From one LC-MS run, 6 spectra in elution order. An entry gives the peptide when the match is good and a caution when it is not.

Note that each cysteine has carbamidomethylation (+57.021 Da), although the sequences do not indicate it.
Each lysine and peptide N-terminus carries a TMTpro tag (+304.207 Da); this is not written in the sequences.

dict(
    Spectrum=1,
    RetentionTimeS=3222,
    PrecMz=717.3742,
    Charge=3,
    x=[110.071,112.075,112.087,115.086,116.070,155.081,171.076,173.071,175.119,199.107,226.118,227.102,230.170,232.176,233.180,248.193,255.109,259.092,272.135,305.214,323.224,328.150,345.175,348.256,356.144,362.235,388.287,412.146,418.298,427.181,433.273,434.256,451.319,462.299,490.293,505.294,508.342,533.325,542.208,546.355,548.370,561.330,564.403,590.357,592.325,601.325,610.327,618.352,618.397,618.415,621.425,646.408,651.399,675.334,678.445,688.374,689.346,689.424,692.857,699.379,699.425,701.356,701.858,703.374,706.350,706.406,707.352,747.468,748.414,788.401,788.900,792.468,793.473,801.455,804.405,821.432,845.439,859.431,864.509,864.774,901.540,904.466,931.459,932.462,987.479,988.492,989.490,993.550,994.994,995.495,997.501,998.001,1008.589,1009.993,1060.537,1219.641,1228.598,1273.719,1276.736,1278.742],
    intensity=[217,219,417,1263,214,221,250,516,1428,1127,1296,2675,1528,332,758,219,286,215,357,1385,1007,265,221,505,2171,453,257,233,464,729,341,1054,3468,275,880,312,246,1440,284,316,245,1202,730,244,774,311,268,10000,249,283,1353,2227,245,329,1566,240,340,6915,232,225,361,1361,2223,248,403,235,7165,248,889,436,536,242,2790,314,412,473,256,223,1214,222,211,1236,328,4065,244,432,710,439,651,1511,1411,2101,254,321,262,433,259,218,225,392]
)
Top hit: unassigned

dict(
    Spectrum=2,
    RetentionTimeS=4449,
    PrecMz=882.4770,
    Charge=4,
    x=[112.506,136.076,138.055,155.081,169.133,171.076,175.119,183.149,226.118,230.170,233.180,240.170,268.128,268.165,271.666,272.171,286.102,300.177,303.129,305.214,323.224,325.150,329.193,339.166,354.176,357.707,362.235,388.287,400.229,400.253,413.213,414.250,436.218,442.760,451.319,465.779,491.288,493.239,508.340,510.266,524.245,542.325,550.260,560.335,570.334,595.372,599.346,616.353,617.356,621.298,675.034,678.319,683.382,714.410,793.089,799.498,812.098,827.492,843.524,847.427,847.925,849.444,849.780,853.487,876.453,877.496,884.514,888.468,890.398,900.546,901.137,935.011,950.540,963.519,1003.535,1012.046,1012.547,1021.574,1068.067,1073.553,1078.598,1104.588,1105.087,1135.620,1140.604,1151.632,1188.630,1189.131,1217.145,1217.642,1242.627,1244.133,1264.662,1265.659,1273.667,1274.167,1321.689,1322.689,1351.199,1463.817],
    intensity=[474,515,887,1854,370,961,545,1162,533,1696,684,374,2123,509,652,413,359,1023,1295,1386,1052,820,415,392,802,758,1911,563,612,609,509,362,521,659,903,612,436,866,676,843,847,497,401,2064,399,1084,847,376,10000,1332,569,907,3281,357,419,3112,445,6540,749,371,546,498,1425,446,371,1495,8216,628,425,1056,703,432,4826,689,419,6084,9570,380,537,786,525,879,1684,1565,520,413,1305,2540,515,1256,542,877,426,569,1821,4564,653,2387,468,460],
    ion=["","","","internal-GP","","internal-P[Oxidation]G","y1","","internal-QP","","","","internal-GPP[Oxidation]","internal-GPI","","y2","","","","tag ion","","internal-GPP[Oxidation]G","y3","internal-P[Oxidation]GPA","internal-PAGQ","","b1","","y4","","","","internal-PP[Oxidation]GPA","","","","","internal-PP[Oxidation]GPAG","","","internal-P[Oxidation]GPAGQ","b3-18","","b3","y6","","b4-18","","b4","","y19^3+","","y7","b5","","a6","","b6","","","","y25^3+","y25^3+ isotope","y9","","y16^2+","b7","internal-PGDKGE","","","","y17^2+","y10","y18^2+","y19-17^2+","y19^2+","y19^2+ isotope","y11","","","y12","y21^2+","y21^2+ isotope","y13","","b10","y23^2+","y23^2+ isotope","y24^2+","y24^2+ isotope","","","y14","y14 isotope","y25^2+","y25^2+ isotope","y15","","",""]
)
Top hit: GPTGPIGPP[Oxidation]GPAGQPGDKGEGGAPGLP[Oxidation]GIAGPR [75%]

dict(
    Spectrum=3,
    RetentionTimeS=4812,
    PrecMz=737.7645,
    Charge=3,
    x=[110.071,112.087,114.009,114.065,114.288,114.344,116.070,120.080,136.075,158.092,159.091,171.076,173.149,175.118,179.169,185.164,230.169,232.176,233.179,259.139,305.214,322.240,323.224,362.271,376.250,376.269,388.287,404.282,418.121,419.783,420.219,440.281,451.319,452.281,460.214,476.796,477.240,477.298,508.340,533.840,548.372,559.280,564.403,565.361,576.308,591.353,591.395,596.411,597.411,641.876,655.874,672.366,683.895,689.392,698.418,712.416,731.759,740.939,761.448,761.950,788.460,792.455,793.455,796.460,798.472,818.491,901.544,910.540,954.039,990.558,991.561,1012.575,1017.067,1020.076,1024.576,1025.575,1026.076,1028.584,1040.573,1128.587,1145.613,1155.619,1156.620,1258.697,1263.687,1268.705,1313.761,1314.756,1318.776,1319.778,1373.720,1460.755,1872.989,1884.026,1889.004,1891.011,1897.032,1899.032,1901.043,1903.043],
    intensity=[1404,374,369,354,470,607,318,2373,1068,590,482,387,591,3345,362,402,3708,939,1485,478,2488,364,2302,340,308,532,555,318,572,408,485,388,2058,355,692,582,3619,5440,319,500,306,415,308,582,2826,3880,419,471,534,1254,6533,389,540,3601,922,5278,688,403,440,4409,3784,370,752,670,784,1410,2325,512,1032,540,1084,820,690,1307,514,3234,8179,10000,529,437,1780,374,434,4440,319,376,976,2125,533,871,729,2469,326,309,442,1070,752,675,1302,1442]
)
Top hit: unassigned

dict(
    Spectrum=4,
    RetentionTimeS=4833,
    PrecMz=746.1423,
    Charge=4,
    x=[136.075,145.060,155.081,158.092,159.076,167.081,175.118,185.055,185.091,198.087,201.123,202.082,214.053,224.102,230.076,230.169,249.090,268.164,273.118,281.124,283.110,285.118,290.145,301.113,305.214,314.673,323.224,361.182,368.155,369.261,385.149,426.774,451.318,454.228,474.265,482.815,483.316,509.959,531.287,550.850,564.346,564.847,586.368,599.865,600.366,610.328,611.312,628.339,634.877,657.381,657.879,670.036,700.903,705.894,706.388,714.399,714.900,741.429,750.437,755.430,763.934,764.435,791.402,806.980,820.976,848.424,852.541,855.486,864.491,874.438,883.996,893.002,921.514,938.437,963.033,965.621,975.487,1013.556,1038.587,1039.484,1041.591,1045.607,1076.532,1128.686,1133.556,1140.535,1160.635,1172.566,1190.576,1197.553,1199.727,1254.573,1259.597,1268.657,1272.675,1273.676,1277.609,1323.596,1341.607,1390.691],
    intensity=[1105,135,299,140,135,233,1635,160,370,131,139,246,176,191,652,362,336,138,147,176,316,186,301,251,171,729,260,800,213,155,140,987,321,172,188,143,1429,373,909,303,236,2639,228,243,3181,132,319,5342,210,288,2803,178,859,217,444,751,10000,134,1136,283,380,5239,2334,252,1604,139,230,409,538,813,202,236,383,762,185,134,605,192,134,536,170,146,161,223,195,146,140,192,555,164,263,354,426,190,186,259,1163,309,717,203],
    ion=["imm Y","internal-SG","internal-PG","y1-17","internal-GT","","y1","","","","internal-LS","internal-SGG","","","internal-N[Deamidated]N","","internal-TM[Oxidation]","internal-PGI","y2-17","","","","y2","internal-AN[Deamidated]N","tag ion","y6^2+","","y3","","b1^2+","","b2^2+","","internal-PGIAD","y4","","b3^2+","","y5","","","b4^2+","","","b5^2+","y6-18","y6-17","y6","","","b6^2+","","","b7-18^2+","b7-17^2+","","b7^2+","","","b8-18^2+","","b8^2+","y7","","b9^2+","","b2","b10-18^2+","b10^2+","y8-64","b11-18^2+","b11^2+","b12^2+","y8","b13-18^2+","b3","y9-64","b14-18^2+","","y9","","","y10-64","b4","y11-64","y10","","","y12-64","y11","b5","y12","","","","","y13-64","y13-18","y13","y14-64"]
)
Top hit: KDLYAN[Deamidated]NVLSGGTTM[Oxidation]YPGIADR [80%] or KDLYANN[Deamidated]VLSGGTTM[Oxidation]YPGIADR [15%]
The site of the modification is ambiguous.

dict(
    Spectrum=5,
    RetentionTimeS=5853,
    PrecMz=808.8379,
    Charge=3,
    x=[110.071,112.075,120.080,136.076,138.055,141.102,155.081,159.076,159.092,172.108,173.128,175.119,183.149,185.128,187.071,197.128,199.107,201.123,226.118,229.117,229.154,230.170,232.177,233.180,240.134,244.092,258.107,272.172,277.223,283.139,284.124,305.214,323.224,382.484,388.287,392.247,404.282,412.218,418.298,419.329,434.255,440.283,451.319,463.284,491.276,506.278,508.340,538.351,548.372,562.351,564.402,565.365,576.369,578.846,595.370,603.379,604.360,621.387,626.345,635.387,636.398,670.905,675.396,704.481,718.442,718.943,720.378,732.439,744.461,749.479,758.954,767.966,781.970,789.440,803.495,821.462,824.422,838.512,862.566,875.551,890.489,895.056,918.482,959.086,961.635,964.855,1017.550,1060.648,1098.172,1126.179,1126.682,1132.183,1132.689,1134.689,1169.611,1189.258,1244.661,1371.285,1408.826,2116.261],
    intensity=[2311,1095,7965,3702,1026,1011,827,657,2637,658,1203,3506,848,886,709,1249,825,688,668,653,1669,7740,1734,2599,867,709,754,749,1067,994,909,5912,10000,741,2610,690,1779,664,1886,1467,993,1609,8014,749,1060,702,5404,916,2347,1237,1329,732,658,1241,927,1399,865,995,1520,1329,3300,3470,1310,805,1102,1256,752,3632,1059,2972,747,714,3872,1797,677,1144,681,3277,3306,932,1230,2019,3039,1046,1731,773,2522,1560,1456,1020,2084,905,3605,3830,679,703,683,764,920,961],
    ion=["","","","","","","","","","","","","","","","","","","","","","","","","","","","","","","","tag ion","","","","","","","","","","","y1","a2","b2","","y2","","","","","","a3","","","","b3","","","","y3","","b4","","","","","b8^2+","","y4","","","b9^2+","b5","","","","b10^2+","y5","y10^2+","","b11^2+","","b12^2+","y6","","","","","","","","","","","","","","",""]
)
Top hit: GELANE[Methyl]VKVLLQGK [35%]

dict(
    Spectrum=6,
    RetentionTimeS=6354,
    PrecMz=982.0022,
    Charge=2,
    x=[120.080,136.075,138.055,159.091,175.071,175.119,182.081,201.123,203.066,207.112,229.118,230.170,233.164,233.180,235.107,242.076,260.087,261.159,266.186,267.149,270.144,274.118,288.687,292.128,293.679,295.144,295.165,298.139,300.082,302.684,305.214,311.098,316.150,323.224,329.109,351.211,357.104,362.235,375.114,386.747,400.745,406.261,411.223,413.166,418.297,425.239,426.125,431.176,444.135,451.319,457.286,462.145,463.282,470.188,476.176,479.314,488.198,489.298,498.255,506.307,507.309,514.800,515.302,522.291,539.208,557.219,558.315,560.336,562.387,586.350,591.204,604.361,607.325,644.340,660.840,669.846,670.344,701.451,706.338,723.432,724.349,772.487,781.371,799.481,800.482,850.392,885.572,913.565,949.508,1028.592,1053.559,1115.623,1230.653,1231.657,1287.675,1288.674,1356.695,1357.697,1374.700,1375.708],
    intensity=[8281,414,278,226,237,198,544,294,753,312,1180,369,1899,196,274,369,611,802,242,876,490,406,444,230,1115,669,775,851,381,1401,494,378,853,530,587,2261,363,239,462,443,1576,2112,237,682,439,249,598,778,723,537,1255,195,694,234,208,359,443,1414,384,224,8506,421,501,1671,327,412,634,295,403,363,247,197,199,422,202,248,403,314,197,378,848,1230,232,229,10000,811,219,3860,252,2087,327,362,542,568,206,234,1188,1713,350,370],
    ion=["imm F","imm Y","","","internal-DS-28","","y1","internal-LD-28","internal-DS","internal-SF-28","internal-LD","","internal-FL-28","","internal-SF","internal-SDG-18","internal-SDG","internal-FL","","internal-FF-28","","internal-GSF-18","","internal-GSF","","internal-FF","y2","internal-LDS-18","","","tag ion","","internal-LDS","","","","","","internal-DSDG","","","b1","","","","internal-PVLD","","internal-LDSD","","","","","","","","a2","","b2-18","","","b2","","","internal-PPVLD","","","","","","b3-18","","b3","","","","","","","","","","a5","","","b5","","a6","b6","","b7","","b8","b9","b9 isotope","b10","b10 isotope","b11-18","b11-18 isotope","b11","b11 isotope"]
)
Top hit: TTPPVLDSDGSFFLY [99%]
Elemental formula: C86[13C]7H136N16[15N]2O28; Bond coverage: 12 of 14; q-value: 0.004; Order taken from the database: P4-V5

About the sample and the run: Species of origin: Homo sapiens. Protease for the digest: trypsin. Fragmentation: HCD; instrument: Orbitrap Exploris 480.